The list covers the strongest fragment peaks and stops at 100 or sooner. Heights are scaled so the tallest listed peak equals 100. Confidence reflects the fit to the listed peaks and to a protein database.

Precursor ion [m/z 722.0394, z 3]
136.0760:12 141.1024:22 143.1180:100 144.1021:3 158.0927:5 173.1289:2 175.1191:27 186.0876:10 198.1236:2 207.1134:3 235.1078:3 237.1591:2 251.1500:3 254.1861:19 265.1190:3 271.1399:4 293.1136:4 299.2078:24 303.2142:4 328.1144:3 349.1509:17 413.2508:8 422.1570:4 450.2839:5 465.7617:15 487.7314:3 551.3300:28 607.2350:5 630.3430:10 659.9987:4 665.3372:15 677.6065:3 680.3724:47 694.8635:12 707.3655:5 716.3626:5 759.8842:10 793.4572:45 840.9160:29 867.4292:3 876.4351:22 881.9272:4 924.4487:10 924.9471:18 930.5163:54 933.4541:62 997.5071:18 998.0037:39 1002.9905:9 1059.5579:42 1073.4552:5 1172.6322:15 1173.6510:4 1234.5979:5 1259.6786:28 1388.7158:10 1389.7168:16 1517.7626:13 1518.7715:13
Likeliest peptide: (cam)-LKNAYEESLEHLETFKR (85%)
Modifications: carbamidomethylation on the N-terminus; Molecular formula: C96H150N26O31; Calculated mass: 2163.0960 Da; Precursor error: +0.2 ppm; Explained intensity: 89%; Bond coverage: 15 of 16; Order not fixed by the main ion series: S8-L9
Peaks accounted for: 136.0760 -> imm. Y, 141.1024 -> b2-18^2, 143.1180 -> a1, 158.0927 -> y1-17, 175.1191 -> y1, 186.0876 -> int NA, 198.1236 -> b3-18^2, 207.1134 -> int AY-28, 235.1078 -> int AY, 251.1500 -> int HL, 265.1190 -> int YE-28, 293.1136 -> int YE, 299.2078 -> b2, 303.2142 -> y2, 349.1509 -> int NAY, 413.2508 -> b3, 422.1570 -> int YEE, 450.2839 -> y3, 465.7617 -> y7^2, 487.7314 -> b8-18^2, 551.3300 -> y4, 630.3430 -> y10^2, 665.3372 -> y16^3, 680.3724 -> y5, 694.8635 -> y11^2, 716.3626 -> p-17^3, 793.4572 -> y6, 840.9160 -> y13^2, 867.4292 -> y14-18^2, 876.4351 -> y14^2, 924.4487 -> y15-18^2, 924.9471 -> y15-17^2, 930.5163 -> y7, 933.4541 -> y15^2, 997.5071 -> y16^2, 998.0037 -> y16^2 M+1, 1059.5579 -> y8, 1234.5979 -> b10, 1259.6786 -> y10, 1388.7158 -> y11, 1389.7168 -> y11 M+1, 1517.7626 -> y12, 1518.7715 -> y12 M+1

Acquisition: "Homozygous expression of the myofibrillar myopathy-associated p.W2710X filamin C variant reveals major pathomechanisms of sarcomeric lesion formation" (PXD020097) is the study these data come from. The sample analysed here came from Mus musculus. Sample details: material: soleus muscle fiber sarcoplasm, laser-microdissected; extract: tryptic digest. Proteolytic enzyme: trypsin. Data were collected on Q Exactive.